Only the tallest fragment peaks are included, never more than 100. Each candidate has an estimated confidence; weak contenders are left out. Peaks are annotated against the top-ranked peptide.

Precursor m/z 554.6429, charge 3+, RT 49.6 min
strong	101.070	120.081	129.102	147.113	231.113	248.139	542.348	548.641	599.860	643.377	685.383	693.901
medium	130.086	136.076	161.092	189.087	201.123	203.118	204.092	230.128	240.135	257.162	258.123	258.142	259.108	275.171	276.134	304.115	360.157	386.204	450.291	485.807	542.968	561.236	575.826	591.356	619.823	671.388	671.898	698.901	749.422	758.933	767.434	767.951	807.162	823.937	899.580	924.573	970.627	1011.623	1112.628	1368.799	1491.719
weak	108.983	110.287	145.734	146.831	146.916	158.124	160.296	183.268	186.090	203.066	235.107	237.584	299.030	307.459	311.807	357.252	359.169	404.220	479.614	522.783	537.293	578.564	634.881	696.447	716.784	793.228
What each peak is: 101.070 is a1+, 120.081 is imm F, 129.102 is y1-H2O+, 130.086 is y1-NH3+, 147.113 is y1+, 161.092 is internal TS-CO, 189.087 is internal TS, 203.066 is internal SD, 248.139 is a2+, 257.162 is y2-H2O+, 258.123 is b2-H2O+, 258.142 is y2-NH3+, 259.108 is b2-NH3+, 275.171 is y2+, 276.134 is b2+, 304.115 is internal TSD, 359.169 is b3-H2O+, 360.157 is b3-NH3+, 386.204 is y3-H2O+, 404.220 is y3+, 450.291 is y7++, 485.807 is y8++, 542.348 is y9++, 548.641 is precursor-H2O+++, 561.236 is b5-H2O+, 591.356 is y10-NH3++, 599.860 is y10++, 643.377 is y11++, 685.383 is b12-H2O++, 693.901 is y12++, 767.434 is y13++, 1368.799 is y12-H2O+
Possible sequences: {"QFTSDIALRLLEQK": "almost certain, 99%"}
Mods: none | Molecular formula: C74H124N20O23 | Monoisotopic mass: 1660.9148 Da | Share of listed intensity explained: 67% | Protein: Protein zyg-11 homolog B (ZYG11B, Q9C0D3)

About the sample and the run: The sample was sourced from Homo sapiens. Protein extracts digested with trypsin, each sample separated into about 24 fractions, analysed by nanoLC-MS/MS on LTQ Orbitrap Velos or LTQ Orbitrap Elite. Enzyme: trypsin. Ions fragmented via HCD.